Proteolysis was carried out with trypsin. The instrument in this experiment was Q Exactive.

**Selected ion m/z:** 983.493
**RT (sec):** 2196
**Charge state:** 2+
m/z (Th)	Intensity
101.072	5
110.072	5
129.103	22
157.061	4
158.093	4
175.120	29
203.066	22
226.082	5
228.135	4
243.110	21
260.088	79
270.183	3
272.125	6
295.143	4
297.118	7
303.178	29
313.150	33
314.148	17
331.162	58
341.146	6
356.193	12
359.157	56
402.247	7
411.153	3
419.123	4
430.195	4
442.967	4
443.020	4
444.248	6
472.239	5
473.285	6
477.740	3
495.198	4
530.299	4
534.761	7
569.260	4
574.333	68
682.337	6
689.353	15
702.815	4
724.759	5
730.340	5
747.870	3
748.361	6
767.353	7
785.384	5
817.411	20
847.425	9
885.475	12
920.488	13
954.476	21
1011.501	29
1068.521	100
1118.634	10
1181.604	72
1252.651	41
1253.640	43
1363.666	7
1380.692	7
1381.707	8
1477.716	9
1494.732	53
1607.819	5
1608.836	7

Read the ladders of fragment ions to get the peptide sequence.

Precursor (2+) at m/z 983.493: neutral mass 1964.971 Da.

y ladder, starting at 19.018 for water plus a proton, read from the C-terminus:
y1 175.120: +156.102 = R
y(n) 303.178: +128.058 = a gap that may be Q, or A + G (this step gives no order)
y(n) 402.247: +99.069 = V
y(n) 473.285: +71.038 = A
y(n) 574.333: +101.048 = T
y(n) 689.353: +115.020 = D
y(n) 817.411: +128.058 = Q
y(n) 954.476: +137.065 = H
y(n) 1011.501: +57.025 = G
y(n) 1068.521: +57.020 = G
y(n) 1181.604: +113.083 = L/I
y(n) 1252.651: +71.047 = A
y(n) 1380.692: +128.041 = Q
y(n) 1494.732: +114.040 = N
y(n) 1607.819: +113.087 = L/I
What remains between the final y ion and the whole peptide (MH+)? 358.16 = a stretch of undetermined residues

In the b series, reading runs from the N-terminus and begins at a proton (1.007):
b2 203.066: +202.059 = a gap that may be A + M, or D + S (this step gives no order)
b3 260.088: +57.022 = G
b4 359.157: +99.069 = V
b5 472.239: +113.082 = L/I
b(n) 785.384: +313.145 = a stretch of undetermined residues

Partial sequence: <gap 202.059>GVLNQALGGHQDTAV<gap 128.058>R. Each L may be isoleucine.

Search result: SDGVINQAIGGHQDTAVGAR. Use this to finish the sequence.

SD accounts for the 202.059 gap (calc. 202.059).
GA accounts for the 128.058 gap (calc. 128.059).
Total: 1964.966 Da calculated, 1964.971 Da from the precursor.

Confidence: confident
Peak assignments:
175.120 → y1
303.178 → y3
402.247 → y4
473.285 → y5
574.333 → y6
689.353 → y7
817.411 → y8
954.476 → y9
1011.501 → y10
1068.521 → y11
534.761 → y11(2+)
1181.604 → y12
1252.651 → y13
1380.692 → y14
1494.732 → y15
747.870 → y15(2+)
1607.819 → y16
203.066 → b2
260.088 → b3
359.157 → b4
472.239 → b5
785.384 → b8
158.093 → y1-NH3
1363.666 → y14-NH3
682.337 → y14-NH3(2+)
1477.716 → y15-NH3
341.146 → b4-H2O
569.260 → b6-NH3
331.162 → a4
444.248 → a5
228.135 → int IN
243.110 → int NQ
270.183 → int GVI
272.125 → int DGV
314.148 → int NQA
356.193 → int INQ
101.072 → immonium Q
110.072 → immonium H
1608.836 → y16 13C